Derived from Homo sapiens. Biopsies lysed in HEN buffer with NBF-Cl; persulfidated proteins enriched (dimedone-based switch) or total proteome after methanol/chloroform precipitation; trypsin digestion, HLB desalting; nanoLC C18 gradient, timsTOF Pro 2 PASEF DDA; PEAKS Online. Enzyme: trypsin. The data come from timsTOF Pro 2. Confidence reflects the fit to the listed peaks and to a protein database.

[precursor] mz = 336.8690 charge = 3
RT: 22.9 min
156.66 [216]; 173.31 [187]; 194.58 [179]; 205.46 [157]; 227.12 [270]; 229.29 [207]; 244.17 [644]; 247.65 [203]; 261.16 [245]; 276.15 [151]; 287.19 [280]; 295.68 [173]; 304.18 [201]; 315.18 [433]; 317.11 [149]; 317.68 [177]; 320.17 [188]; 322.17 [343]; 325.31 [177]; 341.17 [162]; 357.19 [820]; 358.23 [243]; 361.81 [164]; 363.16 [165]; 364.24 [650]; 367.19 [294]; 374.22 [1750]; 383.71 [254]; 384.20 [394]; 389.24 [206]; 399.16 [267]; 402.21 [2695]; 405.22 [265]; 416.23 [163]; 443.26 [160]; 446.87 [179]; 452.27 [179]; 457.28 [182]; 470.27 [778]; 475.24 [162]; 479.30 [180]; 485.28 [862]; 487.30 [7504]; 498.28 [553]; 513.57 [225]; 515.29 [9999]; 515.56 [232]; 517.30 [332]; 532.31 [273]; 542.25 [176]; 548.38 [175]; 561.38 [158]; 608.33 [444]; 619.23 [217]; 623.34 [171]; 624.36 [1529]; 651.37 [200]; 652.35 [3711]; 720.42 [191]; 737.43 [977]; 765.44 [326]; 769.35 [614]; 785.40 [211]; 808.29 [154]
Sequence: RSASLHLPK - moderate
Measured neutral mass: 1007.585 Da
Ions assigned:
  244.17 y2
  402.21 b4
  515.29 b5
  652.35 b6
  765.44 b7
  227.12 b2-NH3
  384.20 b4-H2O
  498.28 b5-NH3
  317.68 b6-H2O++
  374.22 b7-H2O++
  487.30 a5
  624.36 a6
  364.24 int. LHL